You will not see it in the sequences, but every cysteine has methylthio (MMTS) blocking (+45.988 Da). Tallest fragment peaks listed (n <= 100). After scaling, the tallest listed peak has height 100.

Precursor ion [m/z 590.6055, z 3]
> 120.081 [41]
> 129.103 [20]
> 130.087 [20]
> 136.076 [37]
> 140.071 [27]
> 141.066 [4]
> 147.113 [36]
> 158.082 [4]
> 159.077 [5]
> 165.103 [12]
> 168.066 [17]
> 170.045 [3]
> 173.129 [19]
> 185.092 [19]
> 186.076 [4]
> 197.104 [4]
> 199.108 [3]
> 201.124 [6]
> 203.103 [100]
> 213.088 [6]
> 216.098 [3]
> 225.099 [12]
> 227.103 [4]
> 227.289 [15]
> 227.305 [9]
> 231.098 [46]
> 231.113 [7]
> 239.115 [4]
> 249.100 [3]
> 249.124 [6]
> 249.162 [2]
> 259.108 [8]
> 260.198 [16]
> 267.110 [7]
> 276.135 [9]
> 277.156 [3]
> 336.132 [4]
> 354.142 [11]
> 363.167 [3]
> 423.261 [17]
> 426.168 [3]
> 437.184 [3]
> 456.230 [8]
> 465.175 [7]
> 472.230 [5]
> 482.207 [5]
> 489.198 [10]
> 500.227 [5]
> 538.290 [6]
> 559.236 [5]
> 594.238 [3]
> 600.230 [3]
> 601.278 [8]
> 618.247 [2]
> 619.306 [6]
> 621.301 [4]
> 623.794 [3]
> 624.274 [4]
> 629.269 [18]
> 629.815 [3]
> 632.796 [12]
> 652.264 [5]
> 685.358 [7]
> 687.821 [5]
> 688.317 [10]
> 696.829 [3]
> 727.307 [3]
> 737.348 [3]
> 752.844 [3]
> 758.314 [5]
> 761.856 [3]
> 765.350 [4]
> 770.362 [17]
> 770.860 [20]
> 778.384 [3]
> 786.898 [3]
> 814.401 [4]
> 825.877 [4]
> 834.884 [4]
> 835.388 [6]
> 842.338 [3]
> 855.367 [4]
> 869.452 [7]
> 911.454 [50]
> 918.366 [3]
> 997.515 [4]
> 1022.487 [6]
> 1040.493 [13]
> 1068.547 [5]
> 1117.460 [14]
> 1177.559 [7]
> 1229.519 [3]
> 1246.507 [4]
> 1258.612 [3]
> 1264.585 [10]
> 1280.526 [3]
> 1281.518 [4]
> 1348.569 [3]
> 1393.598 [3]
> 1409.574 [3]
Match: TEFQSHEPEFDYLK
Chance of being right: 0.99
Modified residues: none | Molecular formula: C81H112N18O27 | Calculated mass: 1768.7944 Da | Explained intensity: 67% | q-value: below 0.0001 | Residues the ladder does not order: none
Assigned peaks:
y1 147.113
y2 260.198
y3 423.261
y4 538.290
y5 685.358
y6 814.401
y7 911.454
y7(2+) 456.230
y8 1040.493
y9 1177.559
y10 1264.585
y10(2+) 632.796
y11(2+) 696.829
y12(2+) 770.362
y13(2+) 834.884
b2 231.098
y1-H2O 129.103
y1-NH3 130.087
y8-H2O 1022.487
y10-H2O(2+) 623.794
y11-H2O(2+) 687.821
y11-NH3(2+) 688.317
y12-NH3(2+) 761.856
y13-H2O(2+) 825.877
b2-H2O 213.088
b4-NH3 489.198
b7-NH3 842.338
a2 203.103
int. SH-CO 197.104
int. EP-CO 199.108
int. QS 216.098
int. SH 225.099
int. EP 227.103
int. HE-CO 239.115
int. HE-H2O 249.100
int. YL-CO 249.162
int. HE 267.110
int. FQ 276.135
int. YL 277.156
int. SHE-H2O 336.132
int. SHE 354.142
int. FQS 363.167
int. FDY 426.168
int. FQSH 500.227
int. PEFDY 652.264
int. PEFDYL 765.350
imm. F 120.081
imm. Y 136.076
y12(2+) iso1 770.860
y13(2+) iso1 835.388

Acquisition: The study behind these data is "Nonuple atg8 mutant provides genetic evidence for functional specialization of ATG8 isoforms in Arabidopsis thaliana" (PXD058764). The sample is from Arabidopsis thaliana. Sample details: strain: Col-0; material: seedlings, 7-day-old; extract: streptavidin pull-down of biotinylated proteins, on-bead trypsin digest. Digest: trypsin. For these measurements the instrument was Orbitrap Exploris 480 and fragmentation was done by HCD.